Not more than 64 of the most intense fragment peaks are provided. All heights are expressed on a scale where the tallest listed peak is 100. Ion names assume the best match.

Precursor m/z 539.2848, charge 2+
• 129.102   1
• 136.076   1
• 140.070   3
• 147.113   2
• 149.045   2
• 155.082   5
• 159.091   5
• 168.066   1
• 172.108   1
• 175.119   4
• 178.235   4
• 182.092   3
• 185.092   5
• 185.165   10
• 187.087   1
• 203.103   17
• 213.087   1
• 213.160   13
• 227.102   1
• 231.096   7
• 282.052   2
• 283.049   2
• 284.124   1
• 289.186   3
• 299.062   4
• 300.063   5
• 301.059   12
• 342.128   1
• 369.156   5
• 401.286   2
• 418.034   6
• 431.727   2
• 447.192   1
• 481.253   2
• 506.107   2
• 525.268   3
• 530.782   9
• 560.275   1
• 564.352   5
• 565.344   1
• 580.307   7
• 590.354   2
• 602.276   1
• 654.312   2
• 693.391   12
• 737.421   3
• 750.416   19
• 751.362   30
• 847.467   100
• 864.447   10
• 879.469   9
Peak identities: 175.119 is y1+; 401.286 is y3+; 564.352 is y4+; 693.391 is y5+; 750.416 is y6+; 847.467 is y7+; 231.096 is b2+; 213.087 is b2-H2O+; 203.103 is a2+; 155.082 is int(PG); 227.102 is int(EP); 284.124 is int(EPG); 136.076 is imm Y
Likeliest peptide: TEPGEYLIR
Assignment confidence: 98%
Mods: none | Molecular formula: C48H76N12O16 | Cleavages seen: 6 of 8 | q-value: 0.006 | Precursor neutral mass: 1076.555 Da | Order taken from the database: T1-E2

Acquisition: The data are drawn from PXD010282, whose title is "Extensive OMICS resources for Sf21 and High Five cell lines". The study covers Spodoptera frugiperda and Trichoplusia ni. Sample conditions: strain: High Five; material: cells; extract: tryptic peptides, high pH reversed-phase prefractionated; method: MaxQuant Andromeda peak list, HCD FTMS. The digestion used trypsin. The software merged each recognised isotope cluster into one peak at charge 1.